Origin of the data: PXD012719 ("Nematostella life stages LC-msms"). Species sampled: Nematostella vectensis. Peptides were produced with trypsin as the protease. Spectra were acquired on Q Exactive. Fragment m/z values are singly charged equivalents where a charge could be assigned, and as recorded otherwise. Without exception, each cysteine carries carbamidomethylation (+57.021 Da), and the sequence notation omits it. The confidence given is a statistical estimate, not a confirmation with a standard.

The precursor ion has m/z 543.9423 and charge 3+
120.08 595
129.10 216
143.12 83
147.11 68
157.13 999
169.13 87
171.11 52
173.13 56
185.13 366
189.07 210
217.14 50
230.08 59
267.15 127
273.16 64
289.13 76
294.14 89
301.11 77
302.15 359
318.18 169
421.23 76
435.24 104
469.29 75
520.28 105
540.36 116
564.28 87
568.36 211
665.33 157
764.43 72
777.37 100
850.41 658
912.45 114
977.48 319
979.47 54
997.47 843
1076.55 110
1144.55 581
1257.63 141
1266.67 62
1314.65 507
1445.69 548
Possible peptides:
1. ALMGLFFGQTECKK [99%]
Elemental formula: C73H116N18O20S2
Monoisotopic mass: 1628.8055 Da
Precursor error: -0.2 ppm
Intensity explained: 78%
Cleavages seen: 10 of 13
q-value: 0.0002
Residues the ladder does not order: A1-L2, G8-Q9, C12-K13
What each peak is: 157.13 a2, 997.47 y8, 850.41 y7, 120.08 Imm-F, 1144.55 y9, 1445.69 y12, 1314.65 y11, 185.13 b2, 302.15 internal LMG, 129.10 y1-H2O, 189.07 internal MG, 318.18 internal GLF, 665.33 y5, 1257.63 y10, 435.24 y3, 564.28 y4, 143.12 internal GL-CO, 289.13 internal CK, 147.11 y1, 979.47 y8-H2O, 171.11 internal GL